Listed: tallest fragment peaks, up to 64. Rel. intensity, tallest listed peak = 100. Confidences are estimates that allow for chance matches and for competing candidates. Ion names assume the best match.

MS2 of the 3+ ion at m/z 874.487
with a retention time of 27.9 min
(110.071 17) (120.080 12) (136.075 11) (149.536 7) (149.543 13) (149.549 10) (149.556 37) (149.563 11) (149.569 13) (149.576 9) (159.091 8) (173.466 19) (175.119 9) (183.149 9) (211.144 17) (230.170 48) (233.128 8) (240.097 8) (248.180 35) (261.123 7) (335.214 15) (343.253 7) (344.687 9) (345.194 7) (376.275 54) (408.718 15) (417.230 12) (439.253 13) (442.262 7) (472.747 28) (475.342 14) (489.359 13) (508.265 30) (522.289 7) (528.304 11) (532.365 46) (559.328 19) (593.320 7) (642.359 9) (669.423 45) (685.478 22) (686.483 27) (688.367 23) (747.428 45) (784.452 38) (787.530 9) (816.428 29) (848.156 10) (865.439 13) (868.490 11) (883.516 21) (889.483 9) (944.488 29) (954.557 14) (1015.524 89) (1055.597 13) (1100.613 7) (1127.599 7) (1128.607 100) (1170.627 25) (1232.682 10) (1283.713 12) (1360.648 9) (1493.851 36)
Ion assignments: 376.275 [y_1]; 475.342 [y_2]; 532.365 [y_3]; 669.423 [y_4]; 335.214 [y_4++]; 784.452 [y_5]; 883.516 [y_6]; 442.262 [y_6++]; 954.557 [y_7]; 1055.597 [y_8]; 528.304 [y_8++]; 1170.627 [y_9]; 1283.713 [y_10]; 642.359 [y_10++]; 1493.851 [y_12]; 747.428 [y_12++]; 343.253 [b_1]; 559.328 [b_3]; 688.367 [b_4]; 816.428 [b_5]; 944.488 [b_6]; 1015.524 [b_7]; 1128.607 [b_8]; 1100.613 [a_8]; 868.490 [parent-H2O+++]; 183.149 [int(IP-CO)]; 211.144 [int(IP)]; 439.253 [int(PLID)]; 110.071 [H immonium]; 230.170 [cleaved tag]
Shortlist:
- [TMT6plex]-LSEEQQAIPLIDTAVDHGVK[TMT6plex] [0.99]
Calculated mass: 2620.4478 Da; Share of listed intensity explained: 64%; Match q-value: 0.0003; Observed mass: 2620.439 Da; Order not fixed by the main ion series: S2-E3, P9-L10

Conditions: organism=Thermochaetoides thermophila. Sample details: strain: CGMCC 3.17990; material: mycelium; medium: CCM medium; time: 3 days growth; temperature: 30, 50 and 55 °C mixed in one TMT set; fraction: 13. Digestion enzyme: trypsin. Spectra were acquired by HCD fragmentation; the instrument was Q Exactive Plus.